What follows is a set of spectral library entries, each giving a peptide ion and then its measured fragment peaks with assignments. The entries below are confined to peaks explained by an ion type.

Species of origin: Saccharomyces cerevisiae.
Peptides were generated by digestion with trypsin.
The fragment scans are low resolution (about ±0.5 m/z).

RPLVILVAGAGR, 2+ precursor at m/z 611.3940
237.2 [0.26] (b(2)-NH3);
343.1 [0.12] (y(4)-NH3);
360.3 [0.31] (y(4));
414.3 [0.12] (y(5)-NH3);
466.2 [0.13] (b(4));
530.5 [0.12] (y(6));
579.6 [0.31] (b(5));
643.4 [0.38] (y(7));
756.4 [0.53] (y(8));
757.5 [0.25] (y(8) M+1);
791.5 [0.41] (b(7));
855.5 [0.34] (y(9));
968.6 [0.45] (y(10));
1047.7 [0.13] (b(11));
1065.6 [1.00] (y(11));
1066.7 [0.29] (y(11) M+1)
Estimated confidence: high